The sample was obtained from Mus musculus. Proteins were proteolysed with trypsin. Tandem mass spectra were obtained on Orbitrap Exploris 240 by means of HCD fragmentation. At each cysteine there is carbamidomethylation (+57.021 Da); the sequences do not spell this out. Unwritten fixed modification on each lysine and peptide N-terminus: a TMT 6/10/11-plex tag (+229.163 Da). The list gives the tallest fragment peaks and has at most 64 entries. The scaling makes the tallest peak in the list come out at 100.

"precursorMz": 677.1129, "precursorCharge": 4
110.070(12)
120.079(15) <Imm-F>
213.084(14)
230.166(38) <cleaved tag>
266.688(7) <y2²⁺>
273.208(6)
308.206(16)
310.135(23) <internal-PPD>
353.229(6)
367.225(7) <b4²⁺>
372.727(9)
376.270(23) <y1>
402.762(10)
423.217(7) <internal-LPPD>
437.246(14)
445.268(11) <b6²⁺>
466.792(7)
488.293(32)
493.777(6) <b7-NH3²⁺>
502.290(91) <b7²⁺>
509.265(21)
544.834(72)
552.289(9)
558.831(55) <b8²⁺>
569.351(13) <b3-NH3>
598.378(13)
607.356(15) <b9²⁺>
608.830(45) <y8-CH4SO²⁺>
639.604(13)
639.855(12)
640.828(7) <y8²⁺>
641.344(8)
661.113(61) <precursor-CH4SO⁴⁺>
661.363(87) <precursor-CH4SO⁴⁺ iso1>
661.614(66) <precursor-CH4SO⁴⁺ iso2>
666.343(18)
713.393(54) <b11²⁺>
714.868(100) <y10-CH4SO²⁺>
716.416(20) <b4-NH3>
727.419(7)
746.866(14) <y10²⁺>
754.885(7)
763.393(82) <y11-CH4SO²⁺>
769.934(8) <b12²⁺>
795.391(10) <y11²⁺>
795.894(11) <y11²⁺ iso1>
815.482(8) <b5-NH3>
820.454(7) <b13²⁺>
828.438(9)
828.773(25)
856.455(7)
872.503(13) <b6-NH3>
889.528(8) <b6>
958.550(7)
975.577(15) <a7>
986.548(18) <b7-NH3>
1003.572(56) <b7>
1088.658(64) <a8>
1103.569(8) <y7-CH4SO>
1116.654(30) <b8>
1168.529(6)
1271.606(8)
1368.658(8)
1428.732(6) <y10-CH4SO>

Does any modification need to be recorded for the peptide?
Yes, as follows: oxidation on M17.

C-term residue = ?
K (lysine).

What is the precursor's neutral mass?
M = (m/z − 1.00728) × 4 = 2704.422 Da.

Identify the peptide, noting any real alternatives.
SRLFVGNLPPDITEEEM[Oxidation]RK - 99%

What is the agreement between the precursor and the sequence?
Theoretical m/z 677.1229; mass error -14.7 ppm.

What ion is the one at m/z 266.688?
The peak at m/z 266.688 belongs to y2²⁺, i.e. the last 2 residues (RK), charge 2+.

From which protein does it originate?
Non-POU domain-containing octamer-binding protein (Nono, Q99K48), residues 76 to 94.

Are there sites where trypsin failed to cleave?
2: after R2 and R18.